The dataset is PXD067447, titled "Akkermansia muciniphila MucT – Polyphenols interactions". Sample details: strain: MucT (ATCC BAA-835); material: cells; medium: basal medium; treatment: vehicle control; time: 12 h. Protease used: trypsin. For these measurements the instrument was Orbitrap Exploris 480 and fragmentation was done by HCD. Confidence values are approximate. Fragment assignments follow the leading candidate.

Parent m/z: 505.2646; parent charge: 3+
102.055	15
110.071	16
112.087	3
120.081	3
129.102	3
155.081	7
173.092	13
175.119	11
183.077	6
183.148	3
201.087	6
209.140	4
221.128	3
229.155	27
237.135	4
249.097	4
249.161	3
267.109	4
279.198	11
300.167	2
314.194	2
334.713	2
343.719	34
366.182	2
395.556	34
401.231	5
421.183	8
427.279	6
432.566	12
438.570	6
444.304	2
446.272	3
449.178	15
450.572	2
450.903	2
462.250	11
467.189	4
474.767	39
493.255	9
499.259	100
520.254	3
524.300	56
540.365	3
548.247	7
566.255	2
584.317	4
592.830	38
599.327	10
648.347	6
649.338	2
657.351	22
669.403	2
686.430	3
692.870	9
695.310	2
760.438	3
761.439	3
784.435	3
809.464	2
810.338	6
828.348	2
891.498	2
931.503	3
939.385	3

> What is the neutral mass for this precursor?
1512.772 Da, from (m/z − 1.00728) × 3.

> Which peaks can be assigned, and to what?
a1 = 102.055 | H immonium = 110.071 | R-NH3 immonium = 112.087 | F immonium = 120.081 | a2 = 173.092 | y1 = 175.119 | b2-H2O = 183.077 | b2 = 201.087 | internal-HV-CO = 209.140 | internal-HV = 237.135 | internal-EH-H2O = 249.097 | internal-EH = 267.109 | y4++ = 279.198 | y2-NH3 = 314.194 | y5-H2O++ = 334.713 | y5++ = 343.719 | y9+++ = 395.556 | y6++ = 401.231 | y3-NH3 = 427.279 | y10+++ = 438.570 | y3 = 444.304 | b4-H2O = 449.178 | y11+++ = 462.250 | b4 = 467.189 | y7++ = 474.767 | prec-H2O+++ = 499.259 | y8++ = 524.300 | y4-NH3 = 540.365 | b5-H2O = 548.247 | b5 = 566.255 | y9-NH3++ = 584.317 | y9++ = 592.830 | y10-H2O++ = 648.347 | y10++ = 657.351 | y5-NH3 = 669.403 | y5 = 686.430 | y11++ = 692.870 | b6-H2O = 695.310 | y6-NH3 = 784.435 | b7-H2O = 810.338 | b7 = 828.348 | y7-NH3 = 931.503 | b8-H2O = 939.385

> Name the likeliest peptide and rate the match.
EAEHVFDELLRR
Probability: 99%
Could also be: n/a